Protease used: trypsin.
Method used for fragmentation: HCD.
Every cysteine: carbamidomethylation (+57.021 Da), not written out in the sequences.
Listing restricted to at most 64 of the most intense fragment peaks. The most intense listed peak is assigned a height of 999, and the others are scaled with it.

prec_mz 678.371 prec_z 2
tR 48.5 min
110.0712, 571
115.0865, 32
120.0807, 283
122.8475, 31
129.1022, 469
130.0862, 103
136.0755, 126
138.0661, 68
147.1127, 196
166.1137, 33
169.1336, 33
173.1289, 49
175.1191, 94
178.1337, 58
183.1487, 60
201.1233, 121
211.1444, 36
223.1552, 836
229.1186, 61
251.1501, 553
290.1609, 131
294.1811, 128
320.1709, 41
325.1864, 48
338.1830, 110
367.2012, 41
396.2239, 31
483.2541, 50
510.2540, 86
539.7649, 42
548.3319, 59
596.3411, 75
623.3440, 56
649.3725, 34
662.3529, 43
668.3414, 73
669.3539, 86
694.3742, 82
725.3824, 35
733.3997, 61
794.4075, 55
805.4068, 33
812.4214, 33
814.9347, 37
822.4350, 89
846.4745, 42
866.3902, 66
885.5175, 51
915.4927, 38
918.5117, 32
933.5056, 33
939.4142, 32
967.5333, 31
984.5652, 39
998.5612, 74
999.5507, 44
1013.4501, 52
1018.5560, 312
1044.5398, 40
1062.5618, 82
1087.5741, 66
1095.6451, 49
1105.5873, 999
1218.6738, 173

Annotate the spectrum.
ion	m/z
y1 +K	147.1127
y2 +F	294.1811
y4 +SE	510.2540
y5 +L	623.3440
y6 +A	694.3742
y7 +Q	822.4350
y9 +PV	1018.5560
y10 +S	1105.5873
y11 +I	1218.6738
b2 +HI	251.1501
b3 +S	338.1830
b6 +PVQ	662.3529
b7 +A	733.3997
b7++	367.2012
b8 +L	846.4745
b9 +S	933.5056
b10 +E	1062.5618
y1-H2O	129.1022
y1-NH3	130.0862
y7-NH3	805.4068
y10-H2O	1087.5741
b3-H2O	320.1709
b9-H2O	915.4927
b10-H2O	1044.5398
a2	223.1552
precursor-H2O++	669.3539
int. IS-CO	173.1289
int. IS	201.1233
int. PVQ	325.1864
int. PVQA	396.2239
int. PVQALS	596.3411
Imm-H	110.0712
Imm-F	120.0807

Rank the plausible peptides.
HISPVQALSEFK
Match probability: 0.99

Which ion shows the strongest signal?
m/z 1105.5873 corresponds to y10, i.e. the last 10 residues (SPVQALSEFK), charge 1+.

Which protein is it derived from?
Catenin alpha-2 (CTNNA2, P26232, Homo sapiens), residues 937 to 948 (other genes whose proteins hold it: 1).

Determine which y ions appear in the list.
y1, y2, y4, y5, y6, y7, y9, y10 and y11.

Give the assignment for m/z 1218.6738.
m/z 1218.6738: y11, the last 11 residues (ISPVQALSEFK), charge 1+.